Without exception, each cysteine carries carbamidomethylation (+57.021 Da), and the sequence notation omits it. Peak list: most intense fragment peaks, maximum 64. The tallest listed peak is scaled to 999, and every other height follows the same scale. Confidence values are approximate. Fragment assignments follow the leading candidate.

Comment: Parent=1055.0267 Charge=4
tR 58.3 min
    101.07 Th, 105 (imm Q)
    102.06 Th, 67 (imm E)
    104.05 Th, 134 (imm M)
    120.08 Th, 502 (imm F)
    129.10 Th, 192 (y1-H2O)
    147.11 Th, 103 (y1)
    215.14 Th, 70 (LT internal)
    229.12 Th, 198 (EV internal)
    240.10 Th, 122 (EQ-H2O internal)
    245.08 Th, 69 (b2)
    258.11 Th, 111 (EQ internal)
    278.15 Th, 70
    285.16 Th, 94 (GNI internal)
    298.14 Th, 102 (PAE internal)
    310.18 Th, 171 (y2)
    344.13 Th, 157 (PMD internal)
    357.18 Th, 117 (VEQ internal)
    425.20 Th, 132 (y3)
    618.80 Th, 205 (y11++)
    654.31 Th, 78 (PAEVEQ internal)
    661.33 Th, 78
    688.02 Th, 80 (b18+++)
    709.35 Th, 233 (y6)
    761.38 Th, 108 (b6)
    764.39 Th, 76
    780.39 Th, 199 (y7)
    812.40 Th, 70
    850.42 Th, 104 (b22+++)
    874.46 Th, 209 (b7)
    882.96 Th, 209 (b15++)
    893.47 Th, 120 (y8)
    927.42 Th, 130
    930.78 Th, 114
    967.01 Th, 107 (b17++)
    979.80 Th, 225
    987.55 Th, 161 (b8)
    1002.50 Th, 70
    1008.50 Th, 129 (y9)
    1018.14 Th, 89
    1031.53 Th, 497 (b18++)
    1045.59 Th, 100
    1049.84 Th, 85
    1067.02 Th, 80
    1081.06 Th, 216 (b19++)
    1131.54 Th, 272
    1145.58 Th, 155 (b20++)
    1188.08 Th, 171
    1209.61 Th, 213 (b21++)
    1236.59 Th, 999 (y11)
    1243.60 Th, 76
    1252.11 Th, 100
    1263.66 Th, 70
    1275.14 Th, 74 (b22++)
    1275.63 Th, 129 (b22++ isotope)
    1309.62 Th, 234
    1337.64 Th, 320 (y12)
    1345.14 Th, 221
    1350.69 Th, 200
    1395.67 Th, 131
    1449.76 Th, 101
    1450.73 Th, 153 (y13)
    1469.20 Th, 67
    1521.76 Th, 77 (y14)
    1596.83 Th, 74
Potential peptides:
1. DEFKQLLLTQADKFSPAEVEQMFALTPMDLAGNIDYK 99%
PTMs: none
Elemental formula: C190H294N44O60S2
Mass error: +0.7 ppm

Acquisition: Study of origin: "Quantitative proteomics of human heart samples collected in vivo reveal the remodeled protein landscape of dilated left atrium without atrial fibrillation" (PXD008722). The specimen is from Homo sapiens. enzyme=trypsin. Note that the data were acquired on Q Exactive with HCD fragmentation.